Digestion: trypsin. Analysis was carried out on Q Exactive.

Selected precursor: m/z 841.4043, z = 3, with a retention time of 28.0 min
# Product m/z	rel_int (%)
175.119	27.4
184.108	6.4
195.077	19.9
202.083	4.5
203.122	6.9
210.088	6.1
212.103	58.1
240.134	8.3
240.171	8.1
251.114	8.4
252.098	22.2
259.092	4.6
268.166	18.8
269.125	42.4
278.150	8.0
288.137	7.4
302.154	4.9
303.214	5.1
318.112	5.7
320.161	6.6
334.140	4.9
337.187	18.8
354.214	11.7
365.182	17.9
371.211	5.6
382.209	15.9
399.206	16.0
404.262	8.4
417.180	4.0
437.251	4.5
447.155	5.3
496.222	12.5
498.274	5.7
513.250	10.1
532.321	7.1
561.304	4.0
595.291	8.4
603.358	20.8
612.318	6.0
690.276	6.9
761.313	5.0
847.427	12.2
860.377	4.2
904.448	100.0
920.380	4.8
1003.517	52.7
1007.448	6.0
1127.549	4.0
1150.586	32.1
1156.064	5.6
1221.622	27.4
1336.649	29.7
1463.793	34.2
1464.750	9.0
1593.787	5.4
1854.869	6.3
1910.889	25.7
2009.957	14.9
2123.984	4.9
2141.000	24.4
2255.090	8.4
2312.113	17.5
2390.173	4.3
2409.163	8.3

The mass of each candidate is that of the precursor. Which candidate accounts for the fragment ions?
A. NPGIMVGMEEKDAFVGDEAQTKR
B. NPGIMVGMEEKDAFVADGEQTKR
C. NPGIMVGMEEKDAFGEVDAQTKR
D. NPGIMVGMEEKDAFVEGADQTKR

Option: A; peptide: NPGIMVGMEEKDAFVGDEAQTKR. Count of matched b and y ions: 23 for A, 21 for B, 21 for C and 21 for D.

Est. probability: 99%
Interpreted peaks:
904.45  y8
212.10  b2
1003.52  y9
269.13  b3
1150.59  y10
1336.65  y12
175.12  y1
1221.62  y11
1910.89  y17
2141.00  y19
252.10  b3-NH3
603.36  y5
195.08  b2-NH3
268.17  PGI internal
365.18  b4-NH3
399.21  PGIM internal
382.21  b4
2009.96  y18
496.22  b5-NH3
847.43  y7
354.21  a4
513.25  b5
1464.75  y13
404.26  y3
595.29  b6-NH3
251.11  b3-H2O
288.14  MVG internal
532.32  y4
184.11  a2
612.32  b6
498.27  PGIMV internal
318.11  GME internal
1156.06  y21 2+
1593.79  y14
447.16  GMEE internal
303.21  y2
2123.98  y19-NH3
334.14  DAF internal
302.15  GIM internal
259.09  EE internal
417.18  VGME internal
1127.55  y20 2+